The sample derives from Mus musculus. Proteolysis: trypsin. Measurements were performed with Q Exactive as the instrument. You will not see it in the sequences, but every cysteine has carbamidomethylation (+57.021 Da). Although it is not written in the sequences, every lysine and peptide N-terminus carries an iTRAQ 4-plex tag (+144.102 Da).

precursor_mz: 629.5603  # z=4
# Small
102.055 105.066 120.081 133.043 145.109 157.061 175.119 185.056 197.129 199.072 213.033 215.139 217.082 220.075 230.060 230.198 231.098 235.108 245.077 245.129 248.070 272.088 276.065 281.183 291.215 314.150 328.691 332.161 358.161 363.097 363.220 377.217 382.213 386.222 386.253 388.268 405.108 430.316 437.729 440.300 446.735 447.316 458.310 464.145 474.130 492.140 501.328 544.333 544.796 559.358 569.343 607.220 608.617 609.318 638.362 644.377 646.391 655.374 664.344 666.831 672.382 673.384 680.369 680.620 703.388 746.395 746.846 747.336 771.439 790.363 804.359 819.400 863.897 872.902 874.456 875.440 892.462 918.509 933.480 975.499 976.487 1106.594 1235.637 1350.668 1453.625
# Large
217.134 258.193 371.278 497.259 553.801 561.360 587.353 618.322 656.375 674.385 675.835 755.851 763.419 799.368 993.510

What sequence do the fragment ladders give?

Precursor: m/z 629.5603; charge: 4+; neutral mass: 2514.212 Da.

Take water plus a proton (19.018) as the start and read the y series from the C-terminus:
y1 175.119: +156.101 = R
y2 447.316: +272.197 = K(+144.10)
y3 561.360: +114.044 = N
y5 763.419: +202.059 = perhaps A + M, or D + S (order unknown)
y6 892.462: +129.043 = E
y7 993.510: +101.048 = T
y8 1106.594: +113.084 = L/I
y9 1235.637: +129.043 = E
y10 1350.668: +115.031 = D
Remainder from the last y ion to MH+: 1164.55 = a gap of unknown composition

The b ions, taken from the N-terminus, build up from a proton (1.007):
b1 258.193: +257.186 = L/I with the terminal +144.10
b2 371.278: +113.085 = L/I
b3 458.310: +87.032 = S
b4 587.353: +129.043 = E
b5 674.385: +87.032 = S
b6 771.439: +97.054 = P
b7 918.509: +147.070 = F

b 918.509 plus y 1350.668 differs from the neutral mass plus two protons by 247.05 = perhaps C(+57.02) + S (order unknown)

Together the steps give LLSESPF[247.05]DELTE[202.059]NKR, with each open stretch written as its mass. Any L could be I.

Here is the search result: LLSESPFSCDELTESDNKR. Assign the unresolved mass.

SC[+57.0215] weighs 247.063, for the gap of 247.05.
SD weighs 202.059, for the gap of 202.059.
The whole peptide comes to 2514.215 Da, against 2514.212 measured.

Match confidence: 99%
Fragment ions: 102.055 is imm(E), 120.081 is imm(F), 133.043 is imm(C(cam)), 145.109 is intact tag, 175.119 is y(1), 197.129 is internal LT-H2O, 199.072 is internal SE-H2O, 215.139 is internal LT, 217.082 is internal SE, 217.134 is internal PF-CO, 220.075 is internal SC-CO, 230.060 is internal SC-H2O, 230.198 is a(1), 231.098 is internal TE, 235.108 is internal FS, 245.077 is internal DE, 245.129 is internal PF, 248.070 is internal SC, 258.193 is b(1), 276.065 is internal CD, 281.183 is y(3)^2+, 314.150 is internal SPF-H2O, 332.161 is internal SPF, 358.161 is internal DEL, 363.097 is internal SCD, 371.278 is b(2), 382.213 is y(5)^2+, 405.108 is internal CDE, 430.316 is a(3), 437.729 is y(6)-H2O^2+, 440.300 is b(3)-H2O, 446.735 is y(6)^2+, 447.316 is y(2), 458.310 is b(3), 492.140 is internal SCDE, 497.259 is y(7)^2+, 544.333 is y(3)-NH3, 544.796 is y(8)-H2O^2+, 553.801 is y(8)^2+, 559.358 is a(4), 561.360 is y(3), 569.343 is b(4)-H2O, 587.353 is b(4), 607.220 is internal PFSCD, 609.318 is y(9)-H2O^2+, 618.322 is y(9)^2+, 646.391 is a(5), 656.375 is b(5)-H2O, 666.831 is y(10)-H2O^2+, 674.385 is b(5), 675.835 is y(10)^2+, 746.395 is y(5)-NH3, 746.846 is y(11)-H2O^2+, 747.336 is y(11)-NH3^2+, 755.851 is y(11)^2+, 763.419 is y(5), 771.439 is b(6), 790.363 is y(12)-H2O^2+, 799.368 is y(12)^2+, 863.897 is y(13)-H2O^2+, 872.902 is y(13)^2+, 874.456 is y(6)-H2O, 875.440 is y(6)-NH3, 892.462 is y(6), 918.509 is b(7), 975.499 is y(7)-H2O, 976.487 is y(7)-NH3, 993.510 is y(7), 1106.594 is y(8), 1235.637 is y(9), 1350.668 is y(10)